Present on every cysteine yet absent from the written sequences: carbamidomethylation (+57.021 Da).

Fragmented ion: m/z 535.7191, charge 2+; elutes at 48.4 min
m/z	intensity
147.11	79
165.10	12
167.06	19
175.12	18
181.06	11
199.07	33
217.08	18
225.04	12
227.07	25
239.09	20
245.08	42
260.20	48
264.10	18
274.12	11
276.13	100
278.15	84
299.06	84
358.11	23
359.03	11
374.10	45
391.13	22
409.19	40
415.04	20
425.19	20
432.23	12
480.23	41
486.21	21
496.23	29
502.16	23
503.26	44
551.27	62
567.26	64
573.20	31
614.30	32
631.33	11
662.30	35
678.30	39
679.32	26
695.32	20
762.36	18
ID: EDM(ox)QAAMMK
Reliability: very high, 98%
Chemical formula: C41H71N11O16S3
Mass error: -0.6 ppm
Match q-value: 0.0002
Observed mass: 1069.424 Da
Stretches of unproven order: E1-D2
Annotated peaks: 276.13 = y5^2, 278.15 = y2, 147.11 = y1, 551.27 = y5, 374.10 = b3-H2O, 245.08 = b2, 480.23 = y4, 409.19 = y3, 662.30 = y6-NH3, 573.20 = b5-H2O, 679.32 = y6, 227.07 = b2-H2O, 502.16 = b4-H2O, 391.13 = int. DM(ox)Q, 762.36 = y7-CH4SO, 217.08 = a2, 274.12 = int. AAM

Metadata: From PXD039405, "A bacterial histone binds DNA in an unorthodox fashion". Sample conditions: organism: Bdellovibrio bacteriovorus; material: cells; extract: whole cell extract; method: Q Exactive, HCD, 120 min gradient. Protease used: trypsin. Fragmentation mode: HCD.